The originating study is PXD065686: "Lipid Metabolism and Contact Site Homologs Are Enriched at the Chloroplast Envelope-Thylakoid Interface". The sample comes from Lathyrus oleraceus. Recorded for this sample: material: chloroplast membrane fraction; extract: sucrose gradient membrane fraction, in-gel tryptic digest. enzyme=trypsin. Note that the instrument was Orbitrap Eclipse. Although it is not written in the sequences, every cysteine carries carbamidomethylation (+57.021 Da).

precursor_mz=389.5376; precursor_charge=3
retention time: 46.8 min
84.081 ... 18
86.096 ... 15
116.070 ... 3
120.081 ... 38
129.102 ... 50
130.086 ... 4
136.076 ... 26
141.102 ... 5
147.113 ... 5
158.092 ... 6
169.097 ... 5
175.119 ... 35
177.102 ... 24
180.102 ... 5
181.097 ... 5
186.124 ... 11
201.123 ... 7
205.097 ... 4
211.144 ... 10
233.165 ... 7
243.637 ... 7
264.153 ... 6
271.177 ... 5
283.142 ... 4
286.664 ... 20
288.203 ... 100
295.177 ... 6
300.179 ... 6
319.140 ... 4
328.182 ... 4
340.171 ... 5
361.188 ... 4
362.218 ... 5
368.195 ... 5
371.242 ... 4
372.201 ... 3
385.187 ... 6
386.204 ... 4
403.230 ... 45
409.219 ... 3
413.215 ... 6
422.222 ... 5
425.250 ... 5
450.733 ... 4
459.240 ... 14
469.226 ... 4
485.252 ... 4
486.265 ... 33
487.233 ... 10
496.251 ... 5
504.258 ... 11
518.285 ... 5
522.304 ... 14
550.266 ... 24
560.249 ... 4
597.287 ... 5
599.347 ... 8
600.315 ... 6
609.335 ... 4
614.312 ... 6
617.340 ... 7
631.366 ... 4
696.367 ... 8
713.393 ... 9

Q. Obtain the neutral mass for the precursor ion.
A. Take the m/z, subtract 1.00728, multiply what remains by 3, and you get 1165.591 Da.

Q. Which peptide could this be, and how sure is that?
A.
#1 GKGFNLM(ox)DLR (98%)

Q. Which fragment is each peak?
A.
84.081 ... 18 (imm K-NH3)
86.096 ... 15 (imm L/I)
116.070 ... 3 (n/a)
120.081 ... 38 (imm F)
129.102 ... 50 (n/a)
130.086 ... 4 (n/a)
136.076 ... 26 (n/a)
141.102 ... 5 (n/a)
147.113 ... 5 (n/a)
158.092 ... 6 (y1-NH3)
169.097 ... 5 (b2-NH3)
175.119 ... 35 (y1)
177.102 ... 24 (int. GF-CO)
180.102 ... 5 (n/a)
181.097 ... 5 (n/a)
186.124 ... 11 (b2)
201.123 ... 7 (n/a)
205.097 ... 4 (int. GF)
211.144 ... 10 (n/a)
233.165 ... 7 (n/a)
243.637 ... 7 (n/a)
264.153 ... 6 (n/a)
271.177 ... 5 (y2-NH3)
283.142 ... 4 (n/a)
286.664 ... 20 (n/a)
288.203 ... 100 (y2)
295.177 ... 6 (n/a)
300.179 ... 6 (n/a)
319.140 ... 4 (int. GFN)
328.182 ... 4 (n/a)
340.171 ... 5 (n/a)
361.188 ... 4 (n/a)
362.218 ... 5 (n/a)
368.195 ... 5 (n/a)
371.242 ... 4 (n/a)
372.201 ... 3 (b4-H2O)
385.187 ... 6 (n/a)
386.204 ... 4 (y3-NH3)
403.230 ... 45 (y3)
409.219 ... 3 (n/a)
413.215 ... 6 (n/a)
422.222 ... 5 (n/a)
425.250 ... 5 (n/a)
450.733 ... 4 (n/a)
459.240 ... 14 (n/a)
469.226 ... 4 (n/a)
485.252 ... 4 (n/a)
486.265 ... 33 (y4-CH4SO)
487.233 ... 10 (b5-NH3)
496.251 ... 5 (n/a)
504.258 ... 11 (b5)
518.285 ... 5 (n/a)
522.304 ... 14 (n/a)
550.266 ... 24 (y4)
560.249 ... 4 (n/a)
597.287 ... 5 (n/a)
599.347 ... 8 (y5-CH4SO)
600.315 ... 6 (b6-NH3)
609.335 ... 4 (n/a)
614.312 ... 6 (n/a)
617.340 ... 7 (b6)
631.366 ... 4 (n/a)
696.367 ... 8 (n/a)
713.393 ... 9 (y6-CH4SO)